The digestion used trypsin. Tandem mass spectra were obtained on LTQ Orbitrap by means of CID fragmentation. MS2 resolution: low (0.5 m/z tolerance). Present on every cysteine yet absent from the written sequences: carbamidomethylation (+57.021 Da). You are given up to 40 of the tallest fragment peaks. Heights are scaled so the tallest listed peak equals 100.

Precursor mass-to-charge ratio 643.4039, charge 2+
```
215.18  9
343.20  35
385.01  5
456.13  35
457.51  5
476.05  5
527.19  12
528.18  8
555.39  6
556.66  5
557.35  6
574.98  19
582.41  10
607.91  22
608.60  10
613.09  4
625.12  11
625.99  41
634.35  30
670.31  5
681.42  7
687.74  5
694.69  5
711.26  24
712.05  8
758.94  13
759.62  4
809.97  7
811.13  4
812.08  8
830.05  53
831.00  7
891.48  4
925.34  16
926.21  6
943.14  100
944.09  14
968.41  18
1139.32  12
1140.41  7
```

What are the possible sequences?
GFLGTVIAAIPVK 0.99

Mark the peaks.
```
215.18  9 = n/a
343.20  35 = y3
385.01  5 = n/a
456.13  35 = y4
457.51  5 = n/a
476.05  5 = b5
527.19  12 = y5
528.18  8 = n/a
555.39  6 = n/a
556.66  5 = n/a
557.35  6 = n/a
574.98  19 = b6
582.41  10 = n/a
607.91  22 = n/a
608.60  10 = n/a
613.09  4 = n/a
625.12  11 = n/a
625.99  41 = n/a
634.35  30 = prec-H2O 2+
670.31  5 = b7-H2O
681.42  7 = n/a
687.74  5 = n/a
694.69  5 = n/a
711.26  24 = y7
712.05  8 = n/a
758.94  13 = b8
759.62  4 = n/a
809.97  7 = n/a
811.13  4 = n/a
812.08  8 = b9-H2O
830.05  53 = b9
831.00  7 = b9 iso1
891.48  4 = n/a
925.34  16 = b10-H2O
926.21  6 = b10-H2O iso1
943.14  100 = b10
944.09  14 = b10 iso1
968.41  18 = y10
1139.32  12 = b12
1140.41  7 = b12 iso1
```

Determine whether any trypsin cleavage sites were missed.
No missed sites.

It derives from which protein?
Fe-S cluster assembly protein SufD (C8U37_1127, A0A2T5IIV9), residues 401 to 413.